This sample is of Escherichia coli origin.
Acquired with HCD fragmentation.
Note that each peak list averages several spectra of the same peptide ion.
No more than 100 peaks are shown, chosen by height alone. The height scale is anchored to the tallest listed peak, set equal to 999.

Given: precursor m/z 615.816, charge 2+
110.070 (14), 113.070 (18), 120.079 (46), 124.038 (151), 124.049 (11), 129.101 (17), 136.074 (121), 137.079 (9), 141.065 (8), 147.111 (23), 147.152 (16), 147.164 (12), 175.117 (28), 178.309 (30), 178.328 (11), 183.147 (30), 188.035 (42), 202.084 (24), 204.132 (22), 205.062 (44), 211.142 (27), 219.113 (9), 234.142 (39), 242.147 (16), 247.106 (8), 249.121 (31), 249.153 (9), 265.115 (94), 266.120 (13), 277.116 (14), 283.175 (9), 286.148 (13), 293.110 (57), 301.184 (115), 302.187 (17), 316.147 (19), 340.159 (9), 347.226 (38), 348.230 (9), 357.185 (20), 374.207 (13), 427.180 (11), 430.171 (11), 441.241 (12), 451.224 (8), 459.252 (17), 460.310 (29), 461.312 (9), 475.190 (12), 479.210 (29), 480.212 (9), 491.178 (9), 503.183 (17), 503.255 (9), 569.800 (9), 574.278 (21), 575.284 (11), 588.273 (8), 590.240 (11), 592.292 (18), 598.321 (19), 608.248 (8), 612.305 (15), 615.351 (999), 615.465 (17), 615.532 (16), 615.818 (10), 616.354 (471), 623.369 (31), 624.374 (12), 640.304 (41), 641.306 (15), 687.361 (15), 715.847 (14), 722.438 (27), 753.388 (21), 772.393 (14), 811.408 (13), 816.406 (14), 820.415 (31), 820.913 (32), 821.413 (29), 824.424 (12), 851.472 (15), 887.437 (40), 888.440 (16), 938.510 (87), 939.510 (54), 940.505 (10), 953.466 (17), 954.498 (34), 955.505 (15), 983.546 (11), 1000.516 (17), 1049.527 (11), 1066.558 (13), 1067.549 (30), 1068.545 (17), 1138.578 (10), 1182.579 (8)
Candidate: F(ox)ESEVYILSK [confident]
Mods: oxidation on F1; Molecular formula: C57H87N11O19; Bond coverage: 9 of 9
Peak assignments: 136.074 -> imm(Y), 265.115 -> a2, 938.510 -> y8, 293.110 -> b2, 939.510 -> y8 iso1, 120.079 -> imm(F), 234.142 -> y2, 347.226 -> y3, 623.369 -> y5, 1067.549 -> y9, 460.310 -> y4, 479.210 -> SEVY internal, 722.438 -> y6, 147.111 -> y1, 316.147 -> SEV internal, 129.101 -> y1-H2O, 1068.545 -> y9 iso1, 851.472 -> y7, 266.120 -> a2 iso1, 624.374 -> y5 iso1, 590.240 -> b5-H2O, 615.818 -> prec^2+, 940.505 -> y8 iso2, 461.312 -> y4 iso1, 348.230 -> y3 iso1, 137.079 -> imm(Y) iso1, 480.212 -> SEVY internal iso1, 608.248 -> b5